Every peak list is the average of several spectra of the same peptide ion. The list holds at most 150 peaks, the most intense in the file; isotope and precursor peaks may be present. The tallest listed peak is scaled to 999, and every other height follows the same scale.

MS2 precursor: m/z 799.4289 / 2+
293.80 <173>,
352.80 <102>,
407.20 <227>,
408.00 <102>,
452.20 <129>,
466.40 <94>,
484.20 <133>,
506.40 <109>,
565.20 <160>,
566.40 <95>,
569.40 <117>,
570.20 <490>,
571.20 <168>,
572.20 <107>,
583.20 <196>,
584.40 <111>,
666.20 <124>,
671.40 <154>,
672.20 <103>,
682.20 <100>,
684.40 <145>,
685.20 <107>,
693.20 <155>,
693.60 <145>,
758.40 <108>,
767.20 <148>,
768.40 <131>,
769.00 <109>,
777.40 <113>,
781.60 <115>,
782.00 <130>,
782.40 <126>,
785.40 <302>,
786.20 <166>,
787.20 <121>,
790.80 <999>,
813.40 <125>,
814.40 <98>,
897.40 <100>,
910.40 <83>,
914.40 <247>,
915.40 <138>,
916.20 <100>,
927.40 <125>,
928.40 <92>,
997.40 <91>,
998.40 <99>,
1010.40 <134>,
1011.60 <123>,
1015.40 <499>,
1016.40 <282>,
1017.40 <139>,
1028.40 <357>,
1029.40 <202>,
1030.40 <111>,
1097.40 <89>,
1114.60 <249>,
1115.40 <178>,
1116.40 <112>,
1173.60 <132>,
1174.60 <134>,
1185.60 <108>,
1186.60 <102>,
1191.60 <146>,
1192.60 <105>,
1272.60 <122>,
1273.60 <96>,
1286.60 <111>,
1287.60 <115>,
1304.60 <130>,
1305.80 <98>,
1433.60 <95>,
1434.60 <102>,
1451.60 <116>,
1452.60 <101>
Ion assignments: precursor-H2O++ = 790.80 | y8 = 1015.40 | y4 = 570.20 | b10 = 1028.40 | y6 = 785.40 | y8 M+1 = 1016.40 | y9 = 1114.60 | y7 = 914.40 | y3 = 407.20 | b10 M+1 = 1029.40 | b6 = 583.20 | y9 M+1 = 1115.40 | y4 M+1 = 571.20 | b6-H2O = 565.20 | y5 = 671.40 | b11 = 1191.60 | y12++ = 693.60 | b7 = 684.40 | y7 M+1 = 915.40 | b11-NH3 = 1174.60 | b5 = 484.20 | b11-H2O = 1173.60 | b12 = 1304.60 | b9 = 927.40 | b8 = 813.40 | y11 = 1272.60 | b13 = 1451.60 | b12-NH3 = 1287.60 | b12-H2O = 1286.60 | y10 = 1185.60 | b11 M+1 = 1192.60 | y10 M+1 = 1186.60 | b13-NH3 = 1434.60 | b13 M+1 = 1452.60 | y7-NH3 = 897.40 | y8-NH3 = 998.40 | y11 M+1 = 1273.60 | b5-H2O = 466.40 | b9 M+1 = 928.40 | y8-H2O = 997.40 | b9-NH3 = 910.40
Assignment: VLLSAVTENTYLM(+15.99)K [firm, 99%]
Modifications: oxidation on M13
Formula: C71H120N16O23S
Theoretical neutral mass: 1596.8433 Da
Intensity explained: 66%
Order not shown by the fragments: V1-L2

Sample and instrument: organism=Danio rerio. Method used for fragmentation: CID. The fragment scans are low resolution (about ±0.5 m/z).